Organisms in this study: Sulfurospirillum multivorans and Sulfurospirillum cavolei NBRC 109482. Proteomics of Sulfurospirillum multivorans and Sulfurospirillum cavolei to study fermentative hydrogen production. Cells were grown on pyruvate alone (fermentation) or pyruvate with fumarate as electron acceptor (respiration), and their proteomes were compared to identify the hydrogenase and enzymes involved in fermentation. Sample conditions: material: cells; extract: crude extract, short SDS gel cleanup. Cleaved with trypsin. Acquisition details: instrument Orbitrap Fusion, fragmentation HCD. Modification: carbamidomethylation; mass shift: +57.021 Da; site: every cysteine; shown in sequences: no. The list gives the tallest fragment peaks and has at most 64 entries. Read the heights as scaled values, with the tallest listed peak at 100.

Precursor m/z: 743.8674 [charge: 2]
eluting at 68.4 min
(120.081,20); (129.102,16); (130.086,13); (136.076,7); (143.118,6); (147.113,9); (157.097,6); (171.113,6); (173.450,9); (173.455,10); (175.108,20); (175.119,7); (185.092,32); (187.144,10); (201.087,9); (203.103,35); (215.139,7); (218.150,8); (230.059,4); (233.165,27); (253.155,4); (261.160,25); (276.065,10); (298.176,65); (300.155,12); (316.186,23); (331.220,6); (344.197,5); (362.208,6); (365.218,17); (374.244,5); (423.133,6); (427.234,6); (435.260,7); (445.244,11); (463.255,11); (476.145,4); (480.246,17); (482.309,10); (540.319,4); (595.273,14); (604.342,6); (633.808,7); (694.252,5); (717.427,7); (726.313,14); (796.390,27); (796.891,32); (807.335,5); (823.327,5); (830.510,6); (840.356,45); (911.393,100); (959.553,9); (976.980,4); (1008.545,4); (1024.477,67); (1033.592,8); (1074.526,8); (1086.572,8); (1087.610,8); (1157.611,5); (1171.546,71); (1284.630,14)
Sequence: TTIFLANMDDFAK (0.99)
Modified residues: none
Calculated mass: 1485.7174 Da
Precursor error: +1.9 ppm
Matched intensity: 73%
Bonds covered: 11 of 12
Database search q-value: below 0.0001
Observed mass: 1485.720 Da
Order not shown by the fragments: none
Assigned peaks: 911.39 (y(8)), 1171.55 (y(10)), 1024.48 (y(9)), 298.18 (b(3)-H2O), 840.36 (y(7)), 203.10 (b(2)), 185.09 (b(2)-H2O), 233.17 (int(IF-CO)), 261.16 (int(IF)), 316.19 (b(3)), 120.08 (imm(F)), 175.11 (a(2)), 480.25 (y(4)), 365.22 (y(3)), 129.10 (y(1)-H2O), 595.27 (y(5)), 726.31 (y(6)), 1284.63 (y(11)), 130.09 (y(1)-NH3), 445.24 (b(4)-H2O), 463.26 (b(4)), 187.14 (int(TI-CO)), 147.11 (y(1)), 218.15 (y(2)), 435.26 (a(4)), 633.81 (y(11)-H2O++), 215.14 (int(TI)), 362.21 (int(TIF)), 344.20 (int(TIF-H2O)), 374.24 (int(IFL)), 823.33 (y(7)-NH3), 476.15 (int(NMDD))
Further peaks fit a co-eluting peptide: GIEVQEIITTLNR, charge 2, m/z 743.42; its peaks: 171.11 (b(2)), 175.12 (y(1)), 300.16 (b(3)), 604.34 (y(5)), 717.43 (y(6)), 830.51 (y(7)), 959.55 (y(8)), 1087.61 (y(9))